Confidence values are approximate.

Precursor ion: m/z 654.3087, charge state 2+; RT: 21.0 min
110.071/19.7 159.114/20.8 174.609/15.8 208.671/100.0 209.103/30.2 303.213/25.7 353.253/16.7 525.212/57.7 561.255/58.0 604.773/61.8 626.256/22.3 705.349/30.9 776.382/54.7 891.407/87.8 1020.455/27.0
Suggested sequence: VSTEDASEADRK (prob. 99%)
Calculated monoisotopic mass: 1306.6001 Da
Precursor mass error: +2.1 ppm
Bonds covered: 7 of 11
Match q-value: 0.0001
Protein match: Leucine--tRNA ligase (leuS, A0A9R0P7W3)
Measured neutral mass: 1306.603 Da
Order not fixed by the main ion series: S7-D10, R11-K12
Fragment matches:
y8	891.407
y11++	604.773
y10++	561.255
y7	776.382
y6	705.349
y9	1020.455
y2	303.213
a2	159.114

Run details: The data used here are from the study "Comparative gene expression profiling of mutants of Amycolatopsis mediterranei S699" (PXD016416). This one is from Amycolatopsis mediterranei S699. Conditions of this sample: material: cells. The proteins had been digested by trypsin. Which instrument? Q Exactive.